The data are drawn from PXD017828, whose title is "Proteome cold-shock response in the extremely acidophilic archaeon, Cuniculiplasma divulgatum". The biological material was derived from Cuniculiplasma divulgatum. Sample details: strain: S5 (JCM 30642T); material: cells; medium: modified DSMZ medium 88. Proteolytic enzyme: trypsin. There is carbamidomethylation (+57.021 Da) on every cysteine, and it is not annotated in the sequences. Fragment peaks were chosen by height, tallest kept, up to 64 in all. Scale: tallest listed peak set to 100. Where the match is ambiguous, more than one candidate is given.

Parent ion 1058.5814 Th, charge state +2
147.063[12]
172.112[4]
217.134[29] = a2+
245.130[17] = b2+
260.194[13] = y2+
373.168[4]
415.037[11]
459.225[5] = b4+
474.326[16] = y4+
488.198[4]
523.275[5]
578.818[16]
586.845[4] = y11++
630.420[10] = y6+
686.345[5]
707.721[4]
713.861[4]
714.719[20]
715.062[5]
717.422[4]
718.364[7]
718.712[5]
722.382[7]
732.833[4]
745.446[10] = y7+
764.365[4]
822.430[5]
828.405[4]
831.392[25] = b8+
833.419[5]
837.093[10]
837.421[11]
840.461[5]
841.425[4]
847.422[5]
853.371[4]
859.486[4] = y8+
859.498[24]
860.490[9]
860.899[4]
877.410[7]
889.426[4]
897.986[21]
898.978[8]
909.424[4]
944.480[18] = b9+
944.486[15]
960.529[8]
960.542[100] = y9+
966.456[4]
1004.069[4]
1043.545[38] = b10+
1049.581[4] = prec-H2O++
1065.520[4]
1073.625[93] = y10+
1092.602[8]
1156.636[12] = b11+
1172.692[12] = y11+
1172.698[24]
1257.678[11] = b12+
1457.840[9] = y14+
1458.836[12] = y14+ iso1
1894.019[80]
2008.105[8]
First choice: MLVDSLGDIVITNDGVTILK, probability 0.99
Formula: C93H162N22O31S
Calculated monoisotopic mass: 2115.1497 Da
Precursor error: -0.7 ppm
Intensity explained: 52%
Cleavages seen: 12 of 19
Neutral mass: 2115.148 Da
Order taken from the database: M1-L2, V3-D4, S5-L6, G7-D8, G15-V16, T17-I18, L19-K20